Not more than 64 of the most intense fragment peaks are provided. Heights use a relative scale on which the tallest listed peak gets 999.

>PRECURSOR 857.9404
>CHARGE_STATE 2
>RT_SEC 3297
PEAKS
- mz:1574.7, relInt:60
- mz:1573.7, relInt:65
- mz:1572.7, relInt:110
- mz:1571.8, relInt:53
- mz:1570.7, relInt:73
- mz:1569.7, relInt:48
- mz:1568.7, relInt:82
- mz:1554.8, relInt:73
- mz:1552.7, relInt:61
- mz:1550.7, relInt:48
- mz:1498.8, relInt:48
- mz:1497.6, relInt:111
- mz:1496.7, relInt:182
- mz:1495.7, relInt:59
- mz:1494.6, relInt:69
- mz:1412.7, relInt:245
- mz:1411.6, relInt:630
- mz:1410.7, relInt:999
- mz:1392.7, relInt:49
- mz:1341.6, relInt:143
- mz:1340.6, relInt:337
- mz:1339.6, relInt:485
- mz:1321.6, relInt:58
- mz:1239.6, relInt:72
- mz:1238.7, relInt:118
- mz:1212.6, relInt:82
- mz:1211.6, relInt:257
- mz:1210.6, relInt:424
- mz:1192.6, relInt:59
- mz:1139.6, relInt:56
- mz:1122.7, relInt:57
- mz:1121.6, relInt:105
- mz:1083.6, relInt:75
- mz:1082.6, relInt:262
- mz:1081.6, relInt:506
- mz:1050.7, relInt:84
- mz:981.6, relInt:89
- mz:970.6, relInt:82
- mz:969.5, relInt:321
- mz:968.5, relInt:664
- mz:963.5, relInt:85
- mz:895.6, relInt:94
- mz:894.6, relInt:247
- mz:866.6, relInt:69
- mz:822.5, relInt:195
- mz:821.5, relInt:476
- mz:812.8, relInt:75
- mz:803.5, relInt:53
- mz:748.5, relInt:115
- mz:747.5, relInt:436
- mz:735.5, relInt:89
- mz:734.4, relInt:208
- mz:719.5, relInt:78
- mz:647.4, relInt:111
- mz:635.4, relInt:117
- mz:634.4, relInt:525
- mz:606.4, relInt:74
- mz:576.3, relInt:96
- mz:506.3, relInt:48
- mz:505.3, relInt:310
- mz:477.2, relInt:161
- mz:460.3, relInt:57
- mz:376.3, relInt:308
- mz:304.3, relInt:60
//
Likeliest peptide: (itraq8)-AEELFSSAVC(cam)AAR (99%)
Molecular formula: C66[13C]7H119N20[15N]O24S; Precursor mass error: -0.0 ppm; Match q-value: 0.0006; Residues the ladder does not order: C10-R13
Assigned peaks: 376.3 b1 | 460.3 y4-NH3 | 477.2 y4 | 505.3 b2 | 506.3 b2 M+1 | 576.3 y5 | 606.4 a3 | 634.4 b3 | 635.4 b3 M+1 | 647.4 y6 | 719.5 a4 | 734.4 y7 | 735.5 y7 M+1 | 747.5 b4 | 748.5 b4 M+1 | 803.5 y8-H2O | 821.5 y8 | 822.5 y8 M+1 | 866.6 a5 | 894.6 b5 | 895.6 b5 M+1 | 963.5 b6-H2O | 968.5 y9 | 969.5 y9 M+1 | 981.6 b6 | 1050.7 b7-H2O | 1081.6 y10 | 1082.6 y10 M+1 | 1121.6 b8-H2O | 1122.7 b8-H2O M+1 | 1139.6 b8 | 1192.6 y11-H2O | 1210.6 y11 | 1211.6 y11 M+1 | 1238.7 b9 | 1239.6 b9 M+1 | 1321.6 y12-H2O | 1339.6 y12 | 1340.6 y12 M+1

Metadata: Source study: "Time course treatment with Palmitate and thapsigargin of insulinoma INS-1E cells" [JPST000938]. Source organism: Rattus rattus. Experimental condition: material: INS-1E insulinoma cells; strain: INS-1E. The digesting enzyme was trypsin. The instrument was LTQ Orbitrap Velos, and the fragmentation method was CID. MS2 resolution: low (0.5 m/z tolerance).